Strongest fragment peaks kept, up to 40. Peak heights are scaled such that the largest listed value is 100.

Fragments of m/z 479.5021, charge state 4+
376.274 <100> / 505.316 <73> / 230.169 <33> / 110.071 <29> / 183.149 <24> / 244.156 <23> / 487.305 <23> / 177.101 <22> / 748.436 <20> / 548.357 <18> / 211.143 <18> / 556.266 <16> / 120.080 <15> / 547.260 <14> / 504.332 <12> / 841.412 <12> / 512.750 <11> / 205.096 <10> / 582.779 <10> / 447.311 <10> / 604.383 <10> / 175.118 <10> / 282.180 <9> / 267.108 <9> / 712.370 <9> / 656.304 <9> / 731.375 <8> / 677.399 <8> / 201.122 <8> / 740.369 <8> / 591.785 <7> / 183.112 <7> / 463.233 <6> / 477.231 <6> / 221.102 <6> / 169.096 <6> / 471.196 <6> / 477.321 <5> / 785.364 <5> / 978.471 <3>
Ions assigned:
- y1+, 376.274
- y2+, 505.316
- tag ion, 230.169
- Imm-H, 110.071
- y2-H2O++, 244.156
- y2-H2O+, 487.305
- a2+, 177.101
- b11++, 556.266
- Imm-F, 120.080
- b11-H2O++, 547.260
- b10++, 512.750
- b2+, 205.096
- b12-H2O++, 582.779
- y3+, 604.383
- internal EH, 267.108
- b13++, 656.304
- b12++, 591.785
- b9++, 477.231
- internal PA, 169.096
- b4+, 471.196
- b7+, 785.364
Possible identities: {"GFEHTGRPAASAEVEK(+229.16)": "confident, 99%"}
Precursor error: -0.3 ppm
Matched intensity: 68%
Cleavages seen: 10 of 15
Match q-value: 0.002
Taxon: Chlamydomonas reinhardtii
Observed mass: 1913.979 Da

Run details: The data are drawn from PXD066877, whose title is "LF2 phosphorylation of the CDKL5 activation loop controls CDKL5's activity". The analysed material came from Chlamydomonas reinhardtii. Conditions of this sample: method: TMT 6-plex, Q Exactive Plus. The protease here was trypsin. Fragmentation used: HCD.